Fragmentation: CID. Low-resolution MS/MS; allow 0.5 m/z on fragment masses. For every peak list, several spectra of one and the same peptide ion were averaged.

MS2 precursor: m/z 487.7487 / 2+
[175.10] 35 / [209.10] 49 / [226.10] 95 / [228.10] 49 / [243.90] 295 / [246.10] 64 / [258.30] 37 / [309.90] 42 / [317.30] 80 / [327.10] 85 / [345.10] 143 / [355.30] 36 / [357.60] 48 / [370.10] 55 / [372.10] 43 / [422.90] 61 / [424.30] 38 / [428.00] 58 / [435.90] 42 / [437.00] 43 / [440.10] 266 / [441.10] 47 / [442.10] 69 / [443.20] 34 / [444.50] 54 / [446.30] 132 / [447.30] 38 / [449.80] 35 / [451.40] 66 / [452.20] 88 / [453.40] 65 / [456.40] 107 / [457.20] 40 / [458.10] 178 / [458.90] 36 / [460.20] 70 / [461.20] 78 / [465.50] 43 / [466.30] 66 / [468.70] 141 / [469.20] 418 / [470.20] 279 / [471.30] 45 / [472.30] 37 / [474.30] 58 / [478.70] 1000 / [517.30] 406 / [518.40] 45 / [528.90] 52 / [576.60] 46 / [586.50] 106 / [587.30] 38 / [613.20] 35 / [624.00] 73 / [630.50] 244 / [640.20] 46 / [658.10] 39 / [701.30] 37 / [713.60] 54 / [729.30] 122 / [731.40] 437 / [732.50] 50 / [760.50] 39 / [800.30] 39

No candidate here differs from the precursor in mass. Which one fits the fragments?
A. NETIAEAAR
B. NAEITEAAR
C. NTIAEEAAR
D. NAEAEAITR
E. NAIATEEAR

Candidate A, NETIAEAAR.

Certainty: 0.99
Peak annotations:
175.10,y1
226.10,b2-H2O
228.10,y2-H2O
243.90,b2
246.10,y2
317.30,y3
327.10,b3-H2O
345.10,b3
440.10,b4-H2O
446.30,y4
447.30,y4 iso1
458.10,b4
478.70,p-H2O^2+
517.30,y5
518.40,y5 iso1
630.50,y6
640.20,b6-H2O
729.30,b7
731.40,y7
732.50,y7 iso1
800.30,b8